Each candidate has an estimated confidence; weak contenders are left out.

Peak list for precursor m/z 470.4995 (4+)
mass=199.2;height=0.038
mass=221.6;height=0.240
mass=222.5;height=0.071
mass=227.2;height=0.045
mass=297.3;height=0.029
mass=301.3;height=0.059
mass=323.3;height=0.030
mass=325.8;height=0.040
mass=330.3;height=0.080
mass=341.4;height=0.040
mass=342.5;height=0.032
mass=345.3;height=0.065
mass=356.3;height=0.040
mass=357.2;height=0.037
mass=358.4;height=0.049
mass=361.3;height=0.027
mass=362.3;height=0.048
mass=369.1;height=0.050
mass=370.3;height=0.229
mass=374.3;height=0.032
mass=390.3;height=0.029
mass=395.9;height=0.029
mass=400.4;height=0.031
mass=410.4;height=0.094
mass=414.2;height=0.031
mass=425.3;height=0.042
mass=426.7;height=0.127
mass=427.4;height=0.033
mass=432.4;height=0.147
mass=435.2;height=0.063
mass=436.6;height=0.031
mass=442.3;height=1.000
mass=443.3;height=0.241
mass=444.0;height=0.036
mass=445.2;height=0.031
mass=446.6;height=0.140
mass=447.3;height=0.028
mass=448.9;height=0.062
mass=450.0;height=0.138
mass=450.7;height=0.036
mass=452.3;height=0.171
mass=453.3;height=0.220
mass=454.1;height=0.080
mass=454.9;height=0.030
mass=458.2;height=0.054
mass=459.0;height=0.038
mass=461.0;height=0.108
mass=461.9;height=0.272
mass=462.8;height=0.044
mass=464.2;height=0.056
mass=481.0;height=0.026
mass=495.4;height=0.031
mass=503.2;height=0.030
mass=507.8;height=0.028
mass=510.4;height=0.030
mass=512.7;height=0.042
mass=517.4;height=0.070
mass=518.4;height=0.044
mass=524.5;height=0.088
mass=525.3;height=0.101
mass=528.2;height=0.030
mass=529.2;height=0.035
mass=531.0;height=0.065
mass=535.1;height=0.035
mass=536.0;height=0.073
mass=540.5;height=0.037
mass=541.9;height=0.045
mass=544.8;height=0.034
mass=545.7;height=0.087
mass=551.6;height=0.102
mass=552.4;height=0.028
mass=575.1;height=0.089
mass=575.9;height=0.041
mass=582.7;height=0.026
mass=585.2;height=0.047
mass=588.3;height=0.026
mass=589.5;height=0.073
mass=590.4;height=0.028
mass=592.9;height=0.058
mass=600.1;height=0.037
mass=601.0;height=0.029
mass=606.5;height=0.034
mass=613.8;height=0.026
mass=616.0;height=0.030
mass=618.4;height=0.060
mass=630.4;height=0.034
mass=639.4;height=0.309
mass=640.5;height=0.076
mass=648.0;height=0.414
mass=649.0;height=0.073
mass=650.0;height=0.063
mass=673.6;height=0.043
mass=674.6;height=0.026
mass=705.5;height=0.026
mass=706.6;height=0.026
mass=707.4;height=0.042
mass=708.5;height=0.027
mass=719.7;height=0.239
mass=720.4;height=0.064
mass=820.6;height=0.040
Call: ILEFFGLKAEEC(+57.02)PAVR
Posterior probability: 0.99
Theoretical neutral mass: 1877.9710 Da | Precursor error: -1.1 ppm | Share of listed intensity explained: 30% | Precursor neutral mass: 1877.969 Da | Order not shown by the fragments: F4-G6, L7-E10, P13-R16
Identified fragments:
221.6: y4²⁺
227.2: b2
356.3: b3
442.3: y4
443.3: y4 13C
551.6: y14³⁺
575.1: b10²⁺
639.4: b11²⁺
707.4: b6
719.7: b12²⁺

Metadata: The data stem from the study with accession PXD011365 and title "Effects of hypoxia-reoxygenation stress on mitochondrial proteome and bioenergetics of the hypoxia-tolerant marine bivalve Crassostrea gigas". The material is from Magallana gigas. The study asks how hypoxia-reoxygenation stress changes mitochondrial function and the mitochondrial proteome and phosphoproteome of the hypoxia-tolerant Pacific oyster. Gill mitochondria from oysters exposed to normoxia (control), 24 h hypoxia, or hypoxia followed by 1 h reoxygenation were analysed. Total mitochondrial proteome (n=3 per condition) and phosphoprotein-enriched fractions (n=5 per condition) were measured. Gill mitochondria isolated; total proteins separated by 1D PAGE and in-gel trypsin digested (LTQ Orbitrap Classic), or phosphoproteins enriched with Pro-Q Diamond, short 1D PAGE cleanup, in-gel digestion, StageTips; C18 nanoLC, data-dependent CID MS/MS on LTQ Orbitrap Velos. Sample details: material: gill mitochondria; extract: phosphoprotein-enriched mitochondrial proteins. Cleaved with trypsin. Low-resolution MS/MS; allow 0.5 m/z on fragment masses.